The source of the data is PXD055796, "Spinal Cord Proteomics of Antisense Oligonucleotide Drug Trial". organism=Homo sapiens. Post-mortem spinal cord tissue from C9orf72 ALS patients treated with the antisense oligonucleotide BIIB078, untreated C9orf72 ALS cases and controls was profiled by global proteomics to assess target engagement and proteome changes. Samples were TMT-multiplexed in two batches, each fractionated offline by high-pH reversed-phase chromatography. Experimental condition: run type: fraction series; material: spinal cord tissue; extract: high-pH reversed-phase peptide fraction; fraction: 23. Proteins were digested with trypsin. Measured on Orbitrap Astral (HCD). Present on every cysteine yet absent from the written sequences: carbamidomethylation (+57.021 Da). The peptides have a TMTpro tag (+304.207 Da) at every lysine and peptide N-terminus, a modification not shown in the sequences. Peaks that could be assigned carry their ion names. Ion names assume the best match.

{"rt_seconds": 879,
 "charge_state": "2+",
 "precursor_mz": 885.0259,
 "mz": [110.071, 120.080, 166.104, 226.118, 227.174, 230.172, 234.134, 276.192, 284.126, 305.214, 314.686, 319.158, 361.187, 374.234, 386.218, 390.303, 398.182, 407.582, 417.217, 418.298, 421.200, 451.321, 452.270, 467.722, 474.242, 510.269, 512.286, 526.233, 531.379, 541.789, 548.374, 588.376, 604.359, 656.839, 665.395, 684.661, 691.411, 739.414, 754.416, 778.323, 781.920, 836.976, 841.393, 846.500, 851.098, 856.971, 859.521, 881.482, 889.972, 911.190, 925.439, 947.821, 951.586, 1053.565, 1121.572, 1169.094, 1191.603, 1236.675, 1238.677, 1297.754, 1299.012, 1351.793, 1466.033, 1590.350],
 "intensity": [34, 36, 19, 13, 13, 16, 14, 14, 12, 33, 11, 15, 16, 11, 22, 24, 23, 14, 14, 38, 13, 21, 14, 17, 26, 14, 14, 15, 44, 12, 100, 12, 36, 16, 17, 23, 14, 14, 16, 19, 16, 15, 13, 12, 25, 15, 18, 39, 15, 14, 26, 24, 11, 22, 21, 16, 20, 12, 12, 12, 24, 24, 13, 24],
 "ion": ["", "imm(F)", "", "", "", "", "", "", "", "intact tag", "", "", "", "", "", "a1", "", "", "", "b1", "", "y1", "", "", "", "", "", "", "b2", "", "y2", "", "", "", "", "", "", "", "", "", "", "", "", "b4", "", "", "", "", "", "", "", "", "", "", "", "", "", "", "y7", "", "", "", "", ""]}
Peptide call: IIWEDIFPK
Est. probability: 0.98
Modifications: only the fixed ones | Monoisotopic mass: 1768.0420 Da | Precursor mass error: -2.7 ppm | Matched intensity: 25% | Bonds covered: 5 of 8 | Species: Homo sapiens